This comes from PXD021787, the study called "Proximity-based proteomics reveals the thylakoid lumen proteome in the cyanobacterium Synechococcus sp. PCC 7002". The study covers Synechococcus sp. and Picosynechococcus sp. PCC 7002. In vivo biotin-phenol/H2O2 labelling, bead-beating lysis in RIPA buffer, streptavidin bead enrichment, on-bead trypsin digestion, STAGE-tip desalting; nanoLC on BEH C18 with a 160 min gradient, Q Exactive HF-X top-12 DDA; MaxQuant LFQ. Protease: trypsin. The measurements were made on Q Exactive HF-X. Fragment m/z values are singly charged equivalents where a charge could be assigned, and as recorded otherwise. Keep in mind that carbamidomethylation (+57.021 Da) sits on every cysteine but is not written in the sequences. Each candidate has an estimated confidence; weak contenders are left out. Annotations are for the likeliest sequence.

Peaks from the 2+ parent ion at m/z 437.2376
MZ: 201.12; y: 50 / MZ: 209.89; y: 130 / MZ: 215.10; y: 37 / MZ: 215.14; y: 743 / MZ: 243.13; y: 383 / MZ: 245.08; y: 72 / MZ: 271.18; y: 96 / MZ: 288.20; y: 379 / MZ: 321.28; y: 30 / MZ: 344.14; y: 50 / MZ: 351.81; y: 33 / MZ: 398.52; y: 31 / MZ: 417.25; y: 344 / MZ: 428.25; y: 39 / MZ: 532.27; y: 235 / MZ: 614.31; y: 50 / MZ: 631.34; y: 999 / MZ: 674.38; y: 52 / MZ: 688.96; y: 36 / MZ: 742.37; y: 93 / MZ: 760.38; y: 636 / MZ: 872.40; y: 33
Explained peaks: y5 631.34 | a2 215.14 | y6 760.38 | b2 243.13 | y2 288.20 | y3 417.25 | y4 532.27 | y2-NH3 271.18 | y6-H2O 742.37 | internal DE 245.08 | y5-NH3 614.31 | internal EVD 344.14 | internal VD 215.10
Best candidate: IEVDELR
Match confidence: secure
Modified residues: none
Chemical formula: C37H64N10O14
Calculated monoisotopic mass: 872.4603 Da
Precursor mass error: +0.3 ppm
Share of listed intensity explained: 90%
Cleavages seen: 5 of 6
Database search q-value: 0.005